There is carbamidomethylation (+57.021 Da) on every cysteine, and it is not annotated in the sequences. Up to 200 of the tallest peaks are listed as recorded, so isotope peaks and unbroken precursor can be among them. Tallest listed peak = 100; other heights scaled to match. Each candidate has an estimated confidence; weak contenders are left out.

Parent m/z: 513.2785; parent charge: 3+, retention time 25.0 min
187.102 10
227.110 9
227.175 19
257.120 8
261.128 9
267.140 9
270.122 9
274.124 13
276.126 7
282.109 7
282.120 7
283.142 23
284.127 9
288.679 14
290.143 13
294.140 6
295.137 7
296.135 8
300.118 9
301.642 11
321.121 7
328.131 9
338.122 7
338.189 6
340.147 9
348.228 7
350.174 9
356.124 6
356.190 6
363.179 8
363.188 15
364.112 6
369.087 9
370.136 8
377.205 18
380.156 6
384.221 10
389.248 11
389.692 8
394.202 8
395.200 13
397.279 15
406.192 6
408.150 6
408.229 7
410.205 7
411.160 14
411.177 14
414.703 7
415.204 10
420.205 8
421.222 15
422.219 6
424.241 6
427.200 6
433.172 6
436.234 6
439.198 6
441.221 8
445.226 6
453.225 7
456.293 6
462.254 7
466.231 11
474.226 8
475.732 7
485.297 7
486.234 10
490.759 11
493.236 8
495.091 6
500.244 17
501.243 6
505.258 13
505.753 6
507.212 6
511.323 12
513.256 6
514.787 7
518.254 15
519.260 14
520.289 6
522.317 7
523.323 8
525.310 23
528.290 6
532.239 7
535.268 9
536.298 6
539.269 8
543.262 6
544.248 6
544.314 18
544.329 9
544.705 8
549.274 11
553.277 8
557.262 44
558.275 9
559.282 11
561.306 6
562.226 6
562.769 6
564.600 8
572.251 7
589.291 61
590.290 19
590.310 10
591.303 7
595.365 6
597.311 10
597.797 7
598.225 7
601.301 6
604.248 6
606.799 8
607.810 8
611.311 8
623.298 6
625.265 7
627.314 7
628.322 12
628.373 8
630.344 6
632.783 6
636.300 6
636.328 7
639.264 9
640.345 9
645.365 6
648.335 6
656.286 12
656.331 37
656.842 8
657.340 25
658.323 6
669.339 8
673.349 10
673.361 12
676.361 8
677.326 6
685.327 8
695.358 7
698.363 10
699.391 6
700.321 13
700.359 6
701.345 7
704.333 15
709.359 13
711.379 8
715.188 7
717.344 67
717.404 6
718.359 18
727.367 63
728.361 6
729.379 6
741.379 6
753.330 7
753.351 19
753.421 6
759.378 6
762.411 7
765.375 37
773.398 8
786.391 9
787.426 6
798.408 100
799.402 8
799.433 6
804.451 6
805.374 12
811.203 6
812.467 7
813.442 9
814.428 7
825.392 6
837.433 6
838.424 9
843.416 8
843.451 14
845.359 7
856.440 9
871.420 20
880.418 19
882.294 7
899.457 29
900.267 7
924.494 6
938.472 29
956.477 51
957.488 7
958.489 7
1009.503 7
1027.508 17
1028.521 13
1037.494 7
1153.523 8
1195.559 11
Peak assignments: b2 227.175 | internal GHT 296.135 | internal VANA 356.190 | y3 363.188 | internal VGHT 395.200 | b4 397.279 | internal GHTD 411.160 | y9-H2O(2+) 441.221 | y4 500.244 | y4 13C 501.243 | y11-H2O(2+) 505.258 | y11-NH3(2+) 505.753 | b5 511.323 | y5 557.262 | y12-NH3(2+) 562.769 | y13-H2O(2+) 597.797 | y13(2+) 606.799 | b14-NH3(2+) 630.344 | y6 656.331 | y6 13C 657.340 | y7-H2O 709.359 | y7 727.367 | y8 798.408 | y9 899.457 | y10-H2O 938.472 | y10 956.477 | y10 13C 957.488 | y10 13C2 958.489 | y11-H2O 1009.503 | y11 1027.508 | y13-NH3 1195.559
Hits:
  LLVANAGTAAVGHTDK | firm
Precursor error: -8.0 ppm | Share of listed intensity explained: 28% | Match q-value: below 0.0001 | Cleavage: one end was not made by the enzyme | Residues the ladder does not order: T14-K16

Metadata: The sample comes from Homo sapiens. The sample: material: esophagogastric junction tissue. Cleaved with trypsin. Spectrometer: autoflex.